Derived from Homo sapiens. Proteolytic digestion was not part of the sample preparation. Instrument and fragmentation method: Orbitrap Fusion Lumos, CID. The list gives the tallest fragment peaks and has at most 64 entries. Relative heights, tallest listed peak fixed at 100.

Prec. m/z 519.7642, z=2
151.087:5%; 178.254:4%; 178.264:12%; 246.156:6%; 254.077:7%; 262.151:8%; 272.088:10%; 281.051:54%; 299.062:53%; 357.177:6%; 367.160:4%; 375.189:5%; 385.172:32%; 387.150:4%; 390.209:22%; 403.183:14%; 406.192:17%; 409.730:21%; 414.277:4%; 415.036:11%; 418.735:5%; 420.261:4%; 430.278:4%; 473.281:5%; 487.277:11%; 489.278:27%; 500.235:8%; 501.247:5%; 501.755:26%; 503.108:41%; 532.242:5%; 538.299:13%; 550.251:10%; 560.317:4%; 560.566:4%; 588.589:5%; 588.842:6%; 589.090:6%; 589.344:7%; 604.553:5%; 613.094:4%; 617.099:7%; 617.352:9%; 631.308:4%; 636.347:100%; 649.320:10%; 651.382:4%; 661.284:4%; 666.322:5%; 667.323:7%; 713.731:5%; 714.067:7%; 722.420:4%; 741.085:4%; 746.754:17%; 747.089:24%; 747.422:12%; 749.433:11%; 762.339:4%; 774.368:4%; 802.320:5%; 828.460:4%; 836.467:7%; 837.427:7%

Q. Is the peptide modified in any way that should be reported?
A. Negative.

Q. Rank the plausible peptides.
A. {"DSSIFVQSR": "99%"}

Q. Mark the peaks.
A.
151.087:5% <?>; 178.254:4% <?>; 178.264:12% <?>; 246.156:6% <?>; 254.077:7% <?>; 262.151:8% <y2>; 272.088:10% <b3-H2O>; 281.051:54% <?>; 299.062:53% <?>; 357.177:6% <?>; 367.160:4% <?>; 375.189:5% <a4>; 385.172:32% <b4-H2O>; 387.150:4% <?>; 390.209:22% <y3>; 403.183:14% <b4>; 406.192:17% <?>; 409.730:21% <y7-H2O 2+>; 414.277:4% <?>; 415.036:11% <?>; 418.735:5% <y7 2+>; 420.261:4% <?>; 430.278:4% <?>; 473.281:5% <?>; 487.277:11% <?>; 489.278:27% <y4>; 500.235:8% <?>; 501.247:5% <?>; 501.755:26% <?>; 503.108:41% <?>; 532.242:5% <b5-H2O>; 538.299:13% <?>; 550.251:10% <b5>; 560.317:4% <?>; 560.566:4% <?>; 588.589:5% <?>; 588.842:6% <?>; 589.090:6% <?>; 589.344:7% <?>; 604.553:5% <?>; 613.094:4% <?>; 617.099:7% <?>; 617.352:9% <?>; 631.308:4% <b6-H2O>; 636.347:100% <y5>; 649.320:10% <b6>; 651.382:4% <?>; 661.284:4% <?>; 666.322:5% <?>; 667.323:7% <?>; 713.731:5% <?>; 714.067:7% <?>; 722.420:4% <?>; 741.085:4% <?>; 746.754:17% <?>; 747.089:24% <?>; 747.422:12% <?>; 749.433:11% <y6>; 762.339:4% <?>; 774.368:4% <?>; 802.320:5% <?>; 828.460:4% <?>; 836.467:7% <y7>; 837.427:7% <?>
Probably mixed in: DAEAIYVTR (2+), giving b4 387.150, b5 500.235, y4 538.299, y5 651.382, y6 722.420